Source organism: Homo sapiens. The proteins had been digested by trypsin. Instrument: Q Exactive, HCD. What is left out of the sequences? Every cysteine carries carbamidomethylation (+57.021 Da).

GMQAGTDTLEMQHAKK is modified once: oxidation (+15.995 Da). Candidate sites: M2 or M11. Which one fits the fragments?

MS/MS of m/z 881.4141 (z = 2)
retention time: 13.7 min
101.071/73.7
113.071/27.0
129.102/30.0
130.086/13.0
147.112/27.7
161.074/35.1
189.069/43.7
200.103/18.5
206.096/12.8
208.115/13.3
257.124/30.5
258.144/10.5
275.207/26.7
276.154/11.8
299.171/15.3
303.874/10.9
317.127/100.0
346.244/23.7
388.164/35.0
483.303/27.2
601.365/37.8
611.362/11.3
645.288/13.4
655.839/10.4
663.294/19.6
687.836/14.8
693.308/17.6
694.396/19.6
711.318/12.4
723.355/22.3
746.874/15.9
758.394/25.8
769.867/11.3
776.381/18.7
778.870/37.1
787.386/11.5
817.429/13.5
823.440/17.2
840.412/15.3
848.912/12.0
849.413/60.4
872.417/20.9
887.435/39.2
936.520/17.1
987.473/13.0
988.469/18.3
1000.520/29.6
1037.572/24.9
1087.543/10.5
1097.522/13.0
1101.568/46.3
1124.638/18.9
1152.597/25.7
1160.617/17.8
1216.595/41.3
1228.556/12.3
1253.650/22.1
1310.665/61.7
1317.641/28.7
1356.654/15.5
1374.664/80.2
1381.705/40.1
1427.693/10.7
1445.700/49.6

The modified site is M11, giving GMQAGTDTLEM(ox)QHAKK. The observation of b_3 at 317.127, y_12 at 1374.664 and y_13 at 1445.700 is consistent with M11 and inconsistent with M2.

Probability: 99%
What each peak is: 147.112 y_1 | 275.207 y_2 | 346.244 y_3 | 483.303 y_4 | 611.362 y_5 | 758.394 y_6 | 887.435 y_7 | 1000.520 y_8 | 1101.568 y_9 | 1216.595 y_10 | 1317.641 y_11 | 1374.664 y_12 | 687.836 y_12++ | 1445.700 y_13 | 723.355 y_13++ | 787.386 y_14++ | 189.069 b_2 | 317.127 b_3 | 388.164 b_4 | 129.102 y_1-H2O | 130.086 y_1-NH3 | 694.396 y_6-CH4SO | 823.440 y_7-CH4SO | 936.520 y_8-CH4SO | 1037.572 y_9-CH4SO | 1152.597 y_10-CH4SO | 1253.650 y_11-CH4SO | 1310.665 y_12-CH4SO | 1356.654 y_12-H2O | 655.839 y_12-CH4SO++ | 1381.705 y_13-CH4SO | 1427.693 y_13-H2O | 778.870 y_14-NH3++ | 161.074 a_2 | 849.413 prec-CH4SO++ | 200.103 internal QA | 257.124 internal QAG | 101.071 Imm-Q